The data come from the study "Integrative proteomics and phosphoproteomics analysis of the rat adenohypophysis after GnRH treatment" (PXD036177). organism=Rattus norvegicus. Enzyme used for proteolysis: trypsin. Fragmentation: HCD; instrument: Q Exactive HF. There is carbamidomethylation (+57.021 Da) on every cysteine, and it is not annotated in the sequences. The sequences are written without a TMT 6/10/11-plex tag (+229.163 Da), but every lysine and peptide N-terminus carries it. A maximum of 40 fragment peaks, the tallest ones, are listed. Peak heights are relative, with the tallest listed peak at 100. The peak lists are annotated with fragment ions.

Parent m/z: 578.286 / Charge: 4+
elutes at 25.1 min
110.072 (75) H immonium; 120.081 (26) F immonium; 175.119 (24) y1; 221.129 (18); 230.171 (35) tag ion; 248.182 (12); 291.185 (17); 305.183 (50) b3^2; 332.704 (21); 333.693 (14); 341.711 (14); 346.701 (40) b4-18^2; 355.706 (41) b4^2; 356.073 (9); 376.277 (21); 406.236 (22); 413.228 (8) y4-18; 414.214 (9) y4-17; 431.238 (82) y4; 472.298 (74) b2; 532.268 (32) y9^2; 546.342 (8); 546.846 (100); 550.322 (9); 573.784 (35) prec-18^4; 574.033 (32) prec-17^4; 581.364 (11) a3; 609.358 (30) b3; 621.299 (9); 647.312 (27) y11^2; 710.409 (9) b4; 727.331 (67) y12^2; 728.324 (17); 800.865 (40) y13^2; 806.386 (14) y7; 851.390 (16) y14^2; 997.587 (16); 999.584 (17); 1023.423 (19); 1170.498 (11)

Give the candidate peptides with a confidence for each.
LEHTFCTETRPYN(+0.98)QGAR
Match confidence: 99%